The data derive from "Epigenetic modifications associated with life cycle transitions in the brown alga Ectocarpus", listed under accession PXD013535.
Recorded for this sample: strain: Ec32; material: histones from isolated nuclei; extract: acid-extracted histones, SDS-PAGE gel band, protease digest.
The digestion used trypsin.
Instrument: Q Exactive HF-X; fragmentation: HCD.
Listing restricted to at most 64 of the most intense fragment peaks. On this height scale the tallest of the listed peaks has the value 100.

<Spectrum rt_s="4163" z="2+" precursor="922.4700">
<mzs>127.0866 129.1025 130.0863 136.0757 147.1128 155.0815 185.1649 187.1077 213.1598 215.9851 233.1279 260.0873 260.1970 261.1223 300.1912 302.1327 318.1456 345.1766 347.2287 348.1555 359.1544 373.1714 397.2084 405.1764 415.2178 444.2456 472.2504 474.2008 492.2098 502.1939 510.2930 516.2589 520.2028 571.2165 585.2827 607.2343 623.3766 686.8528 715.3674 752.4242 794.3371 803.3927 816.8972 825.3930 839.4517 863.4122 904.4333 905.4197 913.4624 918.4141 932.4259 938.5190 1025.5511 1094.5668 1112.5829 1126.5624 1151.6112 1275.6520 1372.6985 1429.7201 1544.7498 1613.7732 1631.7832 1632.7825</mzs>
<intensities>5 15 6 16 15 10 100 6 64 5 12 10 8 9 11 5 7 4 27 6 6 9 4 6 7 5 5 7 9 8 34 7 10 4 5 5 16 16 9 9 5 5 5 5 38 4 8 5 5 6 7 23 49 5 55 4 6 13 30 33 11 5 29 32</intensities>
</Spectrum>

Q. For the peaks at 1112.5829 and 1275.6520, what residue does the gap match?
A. The gap equals 163.0691 and corresponds to tyrosine (Y), which has a residue mass of 163.0633.

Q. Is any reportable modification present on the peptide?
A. Yes. What should be reported: deamidation on N4.

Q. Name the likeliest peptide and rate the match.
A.
#1 IVSN[+0.9840]GPYSSVSEIYSIK 99%

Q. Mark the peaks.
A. 127.0866 internal GP-CO; 129.1025 y1-H2O; 130.0863 y1-NH3; 136.0757 immonium Y; 147.1128 y1; 155.0815 internal GP; 185.1649 a2; 187.1077 internal VS; 213.1598 b2; 233.1279 internal PY-CO; 260.0873 internal SN[+0.9840]G; 260.1970 y2; 261.1223 internal PY; 300.1912 b3; 302.1327 internal VSN[+0.9840]; 318.1456 internal GPY; 347.2287 y3; 348.1555 internal PYS; 359.1544 internal VSN[+0.9840]G; 397.2084 b4-H2O; 405.1764 internal GPYS; 415.2178 b4; 510.2930 y4; 623.3766 y5; 686.8528 y12^2; 715.3674 y13^2; 752.4242 y6; 839.4517 y7; 913.4624 parent-H2O^2; 938.5190 y8; 1025.5511 y9; 1094.5668 y10-H2O; 1112.5829 y10; 1275.6520 y11; 1372.6985 y12; 1429.7201 y13; 1544.7498 y14; 1613.7732 y15-H2O; 1631.7832 y15; 1632.7825 y15 M+1

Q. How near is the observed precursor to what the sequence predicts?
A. The theoretical m/z is 922.4698, which gives an error of +0.2 ppm.